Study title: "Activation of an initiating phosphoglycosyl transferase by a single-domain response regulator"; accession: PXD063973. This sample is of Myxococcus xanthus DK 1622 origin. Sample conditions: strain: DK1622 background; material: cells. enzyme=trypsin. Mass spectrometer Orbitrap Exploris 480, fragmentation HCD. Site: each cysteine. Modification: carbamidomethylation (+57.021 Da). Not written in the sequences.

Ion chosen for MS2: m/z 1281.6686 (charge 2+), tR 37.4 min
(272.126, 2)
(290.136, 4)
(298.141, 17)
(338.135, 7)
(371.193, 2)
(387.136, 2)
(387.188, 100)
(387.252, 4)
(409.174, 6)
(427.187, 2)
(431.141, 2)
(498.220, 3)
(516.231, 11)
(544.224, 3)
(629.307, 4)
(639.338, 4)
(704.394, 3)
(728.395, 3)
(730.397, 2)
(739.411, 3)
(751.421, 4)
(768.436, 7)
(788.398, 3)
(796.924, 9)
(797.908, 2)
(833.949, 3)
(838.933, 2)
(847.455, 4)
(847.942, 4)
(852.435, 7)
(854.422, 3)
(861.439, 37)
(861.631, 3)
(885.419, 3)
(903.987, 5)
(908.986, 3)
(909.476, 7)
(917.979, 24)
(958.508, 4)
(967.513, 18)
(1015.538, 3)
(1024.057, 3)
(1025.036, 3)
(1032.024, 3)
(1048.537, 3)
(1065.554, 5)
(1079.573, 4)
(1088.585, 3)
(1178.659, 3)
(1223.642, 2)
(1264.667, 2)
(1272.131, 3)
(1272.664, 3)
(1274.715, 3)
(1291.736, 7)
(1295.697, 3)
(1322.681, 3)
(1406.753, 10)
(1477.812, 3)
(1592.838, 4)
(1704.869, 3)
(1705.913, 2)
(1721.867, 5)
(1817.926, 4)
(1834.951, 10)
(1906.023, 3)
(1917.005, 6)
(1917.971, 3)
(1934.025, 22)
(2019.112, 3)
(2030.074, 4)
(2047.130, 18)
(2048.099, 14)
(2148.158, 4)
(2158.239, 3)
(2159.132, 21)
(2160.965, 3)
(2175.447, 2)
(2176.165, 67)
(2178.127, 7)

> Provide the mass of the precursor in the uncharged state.
The calculation (m/z − 1.00728) × 2 returns 2561.323 Da.

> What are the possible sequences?
QIGEALRPAEIIDADELVLEPEAA
Probability: 99%

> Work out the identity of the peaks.
272.126 (y3-H2O), 290.136 (y3), 298.141 (PAE internal), 371.193 (IGEA internal), 387.188 (y4), 431.141 (DADE internal), 498.220 (y5-H2O), 516.231 (y5), 629.307 (y6), 639.338 (PAEIID internal), 728.395 (y7), 730.397 (b14-H2O²⁺), 739.411 (b14²⁺), 751.421 (b7-NH3), 768.436 (b7), 788.398 (b15-NH3²⁺), 796.924 (b15²⁺), 852.435 (b16-H2O²⁺), 861.439 (b16²⁺), 908.986 (b17-H2O²⁺), 909.476 (b17-NH3²⁺), 917.979 (b17²⁺), 958.508 (b18-H2O²⁺), 967.513 (b18²⁺), 1015.538 (b19-NH3²⁺), 1024.057 (b19²⁺), 1048.537 (b10-NH3), 1065.554 (b10), 1079.573 (b20-H2O²⁺), 1088.585 (b20²⁺), 1178.659 (b11), 1272.664 (p-H2O²⁺), 1274.715 (b12-NH3), 1291.736 (b12), 1406.753 (b13), 1477.812 (b14), 1592.838 (b15), 1704.869 (b16-NH3), 1721.867 (b16), 1817.926 (b17-NH3), 1834.951 (b17), 1906.023 (a18), 1917.005 (b18-NH3), 1934.025 (b18), 2019.112 (a19), 2030.074 (b19-NH3), 2047.130 (b19), 2148.158 (a20), 2159.132 (b20-NH3), 2176.165 (b20)

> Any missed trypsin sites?
None.

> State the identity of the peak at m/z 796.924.
m/z 796.924: b15²⁺, the first 15 residues (QIGEALRPAEIIDAD), charge 2+.

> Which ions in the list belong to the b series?
b7, b10, b11, b12, b13, b14, b15, b16, b17, b18, b19 and b20.